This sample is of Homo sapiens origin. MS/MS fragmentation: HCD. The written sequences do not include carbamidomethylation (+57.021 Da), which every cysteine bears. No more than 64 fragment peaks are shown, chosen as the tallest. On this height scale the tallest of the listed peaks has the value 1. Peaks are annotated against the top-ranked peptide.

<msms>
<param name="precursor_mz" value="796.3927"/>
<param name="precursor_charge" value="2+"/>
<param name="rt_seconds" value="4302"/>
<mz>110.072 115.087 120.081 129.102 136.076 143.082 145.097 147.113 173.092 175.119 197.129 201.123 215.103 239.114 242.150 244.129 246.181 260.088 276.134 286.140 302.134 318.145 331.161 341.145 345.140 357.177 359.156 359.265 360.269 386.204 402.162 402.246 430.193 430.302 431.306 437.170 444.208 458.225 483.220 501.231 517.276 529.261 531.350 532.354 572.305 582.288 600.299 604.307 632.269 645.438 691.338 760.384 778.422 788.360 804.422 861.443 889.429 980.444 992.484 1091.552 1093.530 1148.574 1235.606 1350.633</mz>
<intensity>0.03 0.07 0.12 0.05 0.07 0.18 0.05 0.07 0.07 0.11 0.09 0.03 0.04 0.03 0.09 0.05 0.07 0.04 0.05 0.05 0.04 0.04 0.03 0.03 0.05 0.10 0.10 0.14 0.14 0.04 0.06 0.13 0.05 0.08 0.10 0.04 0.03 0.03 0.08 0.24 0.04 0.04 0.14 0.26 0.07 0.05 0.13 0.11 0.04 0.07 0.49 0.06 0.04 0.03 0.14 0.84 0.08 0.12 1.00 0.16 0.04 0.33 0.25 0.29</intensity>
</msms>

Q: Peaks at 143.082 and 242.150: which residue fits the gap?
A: The residue mass of valine (V) is 99.068, which matches the gap of 99.068.

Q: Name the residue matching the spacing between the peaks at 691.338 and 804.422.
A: Gap: 113.084 | Match: leucine or isoleucine (L/I) | Residue mass: 113.084

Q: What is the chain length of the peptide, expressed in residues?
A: 16 residues in total.

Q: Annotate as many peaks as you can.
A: 115.087 a2 | 143.082 b2 | 175.119 y1 | 201.123 int IS | 215.103 int VD | 242.150 b3 | 244.129 int SGV | 260.088 int DSG | 286.140 int AVD | 302.134 int VDS | 357.177 b4 | 359.156 int VDSG | 402.246 y3 | 430.193 int SDQV | 444.208 b5 | 483.220 b6-H2O | 501.231 b6 | 517.276 y4 | 572.305 a7 | 582.288 b7-H2O | 600.299 b7 | 604.307 y5 | 691.338 y6 | 788.360 b9 | 804.422 y7 | 861.443 y8 | 992.484 y9 | 1091.552 y10 | 1148.574 y11 | 1235.606 y12 | 1350.633 y13

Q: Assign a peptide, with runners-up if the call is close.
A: AAVDSGVMGISSDQVR
Estimated probability: 99%
Also possible: none

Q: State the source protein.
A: Protein LEG1 homolog (LEG1, Q6P5S2), residues 142 to 157.